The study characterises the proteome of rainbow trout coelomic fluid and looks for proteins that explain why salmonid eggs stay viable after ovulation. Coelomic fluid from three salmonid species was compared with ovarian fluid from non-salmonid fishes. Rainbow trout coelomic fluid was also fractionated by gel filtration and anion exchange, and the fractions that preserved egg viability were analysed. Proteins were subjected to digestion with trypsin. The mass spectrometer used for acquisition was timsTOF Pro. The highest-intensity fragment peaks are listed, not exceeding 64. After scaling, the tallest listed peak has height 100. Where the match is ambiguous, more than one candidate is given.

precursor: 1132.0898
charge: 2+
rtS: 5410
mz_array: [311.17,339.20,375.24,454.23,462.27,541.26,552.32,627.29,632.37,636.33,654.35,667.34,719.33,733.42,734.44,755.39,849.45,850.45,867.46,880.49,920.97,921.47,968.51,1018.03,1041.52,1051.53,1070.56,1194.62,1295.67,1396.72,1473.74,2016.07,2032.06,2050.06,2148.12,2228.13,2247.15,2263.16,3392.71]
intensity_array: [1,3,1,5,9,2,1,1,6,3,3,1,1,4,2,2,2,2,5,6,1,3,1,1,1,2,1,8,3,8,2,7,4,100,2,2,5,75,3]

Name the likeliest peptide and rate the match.
- NVPLQDSITTWQFTGISLSR [high]

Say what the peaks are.
311.17 is b3; 339.20 is int PLQ; 375.24 is y3; 454.23 is int PLQD; 462.27 is y4; 541.26 is int PLQDS; 552.32 is b5; 632.37 is y6; 654.35 is int PLQDSI; 667.34 is b6; 733.42 is y7; 849.45 is b8-18; 850.45 is b8-18 M+1; 867.46 is b8; 880.49 is y8; 968.51 is b9; 1051.53 is b10-18; 1194.62 is y10; 1295.67 is y11; 1396.72 is y12; 2032.06 is y18-18; 2050.06 is y18; 2263.16 is precursor

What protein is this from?
Complement C3-like (LOC116042833, A0A8C9X3F2, Sander lucioperca), residues 792 to 811 (other genes whose proteins hold it: 3).